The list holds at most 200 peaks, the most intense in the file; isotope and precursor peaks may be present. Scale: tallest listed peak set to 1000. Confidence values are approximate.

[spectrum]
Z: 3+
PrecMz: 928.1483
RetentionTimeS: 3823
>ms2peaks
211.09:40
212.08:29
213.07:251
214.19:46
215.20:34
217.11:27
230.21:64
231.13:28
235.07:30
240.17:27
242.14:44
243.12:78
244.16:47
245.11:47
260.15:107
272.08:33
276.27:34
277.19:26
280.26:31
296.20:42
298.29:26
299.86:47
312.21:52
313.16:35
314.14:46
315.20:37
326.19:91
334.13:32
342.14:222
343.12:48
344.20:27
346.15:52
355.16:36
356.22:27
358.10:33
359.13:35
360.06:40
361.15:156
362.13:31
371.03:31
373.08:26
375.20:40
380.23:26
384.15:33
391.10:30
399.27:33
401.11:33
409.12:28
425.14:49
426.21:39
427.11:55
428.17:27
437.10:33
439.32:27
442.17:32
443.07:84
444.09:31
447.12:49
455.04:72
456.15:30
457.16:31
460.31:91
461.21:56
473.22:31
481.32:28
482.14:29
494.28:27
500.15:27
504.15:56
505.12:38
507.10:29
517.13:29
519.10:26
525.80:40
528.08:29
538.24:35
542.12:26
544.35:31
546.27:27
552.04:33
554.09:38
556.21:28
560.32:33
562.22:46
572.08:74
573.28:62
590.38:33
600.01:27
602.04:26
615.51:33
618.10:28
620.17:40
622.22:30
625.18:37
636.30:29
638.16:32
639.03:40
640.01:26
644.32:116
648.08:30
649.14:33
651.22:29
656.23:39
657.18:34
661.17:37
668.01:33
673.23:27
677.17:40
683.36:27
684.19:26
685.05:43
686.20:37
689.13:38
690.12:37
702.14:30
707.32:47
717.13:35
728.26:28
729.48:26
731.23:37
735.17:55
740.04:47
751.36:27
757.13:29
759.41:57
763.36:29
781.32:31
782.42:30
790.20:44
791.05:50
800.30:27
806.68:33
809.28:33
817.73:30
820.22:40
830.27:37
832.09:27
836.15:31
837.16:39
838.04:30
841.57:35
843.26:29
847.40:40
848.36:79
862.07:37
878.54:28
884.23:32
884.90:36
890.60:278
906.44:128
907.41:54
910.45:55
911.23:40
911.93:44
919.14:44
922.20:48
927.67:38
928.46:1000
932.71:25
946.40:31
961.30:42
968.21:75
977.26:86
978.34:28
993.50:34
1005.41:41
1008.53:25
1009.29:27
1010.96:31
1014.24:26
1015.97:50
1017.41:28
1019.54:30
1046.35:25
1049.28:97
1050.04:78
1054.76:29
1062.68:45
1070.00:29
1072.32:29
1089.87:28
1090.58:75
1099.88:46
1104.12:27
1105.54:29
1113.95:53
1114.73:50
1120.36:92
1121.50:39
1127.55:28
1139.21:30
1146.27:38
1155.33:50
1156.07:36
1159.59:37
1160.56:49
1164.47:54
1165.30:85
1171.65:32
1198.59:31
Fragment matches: 260.15 y2, 361.15 y3, 460.31 y4, 644.32 y6, 759.41 y7, 906.44 y8, 1005.41 y9, 1120.36 y10, 740.04 y13++, 968.21 y17++, 1049.28 y18++, 890.60 y23+++, 211.09 b2, 326.19 b3, 556.21 b5, 848.36 b7, 961.30 b8, 362.13 y3 iso1, 907.41 y8 iso1, 1121.50 y10 iso1
Match: LPDETEYLELTTKEDVFDAIVTLK
Chance of being right: 99%
Modified residues: none
Mass error: +0.7 ppm
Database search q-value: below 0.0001
Protein match: Methylthioribose-1-phosphate isomerase (mtnA, O31662)
Organism: Bacillus subtilis
Measured neutral mass: 2781.423 Da
Order not shown by the fragments: E4-T5, E9-T11, T12-E14, A19-I20, L23-K24

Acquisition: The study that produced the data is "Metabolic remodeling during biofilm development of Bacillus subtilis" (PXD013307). The analysed material came from Bacillus subtilis subsp. subtilis NCIB 3610 = ATCC 6051 = DSM 10. Recorded for this sample: strain: NCIB 3610; material: pellicle biofilm cells; time: 32 h. The peptides come from proteins digested with trypsin. Note that fragmentation was by HCD. Fragment masses are of low resolution, good to about 0.5 m/z.